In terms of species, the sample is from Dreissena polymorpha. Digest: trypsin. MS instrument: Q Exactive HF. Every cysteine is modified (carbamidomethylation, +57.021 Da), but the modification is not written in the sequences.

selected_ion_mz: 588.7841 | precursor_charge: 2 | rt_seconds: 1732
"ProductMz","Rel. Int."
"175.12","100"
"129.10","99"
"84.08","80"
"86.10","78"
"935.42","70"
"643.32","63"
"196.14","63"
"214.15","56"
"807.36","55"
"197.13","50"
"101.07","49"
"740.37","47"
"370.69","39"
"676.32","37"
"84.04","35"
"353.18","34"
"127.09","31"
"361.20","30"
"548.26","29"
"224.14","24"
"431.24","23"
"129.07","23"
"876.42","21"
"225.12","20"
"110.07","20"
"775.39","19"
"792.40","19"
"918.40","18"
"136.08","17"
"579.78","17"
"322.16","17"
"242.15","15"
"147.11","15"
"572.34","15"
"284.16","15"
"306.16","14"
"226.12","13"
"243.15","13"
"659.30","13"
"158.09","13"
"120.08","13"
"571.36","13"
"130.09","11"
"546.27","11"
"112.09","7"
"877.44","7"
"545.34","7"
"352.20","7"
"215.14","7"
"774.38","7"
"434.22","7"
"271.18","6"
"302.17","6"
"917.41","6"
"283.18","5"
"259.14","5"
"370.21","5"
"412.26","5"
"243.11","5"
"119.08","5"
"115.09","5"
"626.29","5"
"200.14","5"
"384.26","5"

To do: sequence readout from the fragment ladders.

The precursor m/z of 588.7841 at charge 2+ translates to a neutral mass of 1175.554 Da.

For the y series, read from the C-terminus and start from water plus a proton (19.018):
y1 175.12: +156.10 = R
y2 306.16: +131.04 = M
y3 434.22: +128.06 = Q
y4 548.26: +114.04 = N
y5 676.32: +128.06 = Q
y6 807.36: +131.04 = M
y7 935.42: +128.06 = Q
Subtracting the last y ion from MH+: 241.14 = a gap that may be L/I + Q (this step gives no order)

b ions, from the N-terminus, starting at a proton (1.007):
b2 242.15: +241.14 = a gap that may be L/I + Q (this step gives no order)
b3 370.21: +128.06 = Q

Putting the steps together: [241.14 Da]QMQNQMR. This is not a full sequence.

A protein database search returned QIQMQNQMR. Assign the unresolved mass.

QI accounts for the 241.14 gap (calc. 241.143).
The peptide's calculated mass is 1175.554 Da.

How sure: 0.99
Peak labels: 175.12 = y1, 306.16 = y2, 434.22 = y3, 548.26 = y4, 676.32 = y5, 807.36 = y6, 935.42 = y7, 242.15 = b2, 370.21 = b3, 158.09 = y1-NH3, 659.30 = y5-NH3, 918.40 = y7-NH3, 224.14 = b2-H2O, 225.12 = b2-NH3, 352.20 = b3-H2O, 353.18 = b3-NH3, 101.07 = a1, 214.15 = a2, 579.78 = p-H2O^2+, 243.11 = int QN, 84.04 = Q-NH3 immonium, 86.10 = L/I immonium, 112.09 = R-NH3 immonium